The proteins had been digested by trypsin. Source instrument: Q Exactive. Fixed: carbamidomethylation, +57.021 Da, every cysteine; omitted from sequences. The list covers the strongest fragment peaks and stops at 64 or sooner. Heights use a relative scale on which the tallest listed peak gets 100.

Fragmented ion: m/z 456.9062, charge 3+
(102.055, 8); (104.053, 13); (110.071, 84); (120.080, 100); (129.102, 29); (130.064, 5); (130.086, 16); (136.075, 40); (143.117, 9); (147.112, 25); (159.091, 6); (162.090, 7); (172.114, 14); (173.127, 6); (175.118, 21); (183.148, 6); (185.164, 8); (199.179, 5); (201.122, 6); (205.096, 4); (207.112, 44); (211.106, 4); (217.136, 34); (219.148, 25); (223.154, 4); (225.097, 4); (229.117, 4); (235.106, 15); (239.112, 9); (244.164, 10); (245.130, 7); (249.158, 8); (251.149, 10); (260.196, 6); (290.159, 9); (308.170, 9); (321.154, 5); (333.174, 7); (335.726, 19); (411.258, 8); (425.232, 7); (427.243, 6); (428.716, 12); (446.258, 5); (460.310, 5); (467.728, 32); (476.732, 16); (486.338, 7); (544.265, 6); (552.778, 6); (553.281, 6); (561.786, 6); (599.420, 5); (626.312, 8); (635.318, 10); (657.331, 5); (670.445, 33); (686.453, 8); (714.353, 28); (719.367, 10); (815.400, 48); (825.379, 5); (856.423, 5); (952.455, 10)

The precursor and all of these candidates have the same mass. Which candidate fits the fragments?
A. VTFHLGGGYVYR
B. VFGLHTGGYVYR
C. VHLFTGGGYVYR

(B)

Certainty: 99%
Peak identities: [(175.118, "y1 +R"), (657.331, "y5"), (714.353, "y6 +G"), (815.400, "y7 +T"), (952.455, "y8 +H"), (476.732, "y8++"), (561.786, "y10++ +GL"), (635.318, "y11++ +F"), (321.154, "y2-NH3"), (467.728, "y8-H2O++"), (552.778, "y10-H2O++"), (626.312, "y11-H2O++"), (219.148, "a2"), (205.096, "internal FG"), (223.154, "internal LH-CO"), (239.112, "internal HT"), (251.149, "internal LH"), (308.170, "internal GLH"), (110.071, "imm(H)"), (120.080, "imm(F)"), (136.075, "imm(Y)"), (553.281, "y10-H2O++ 13C")]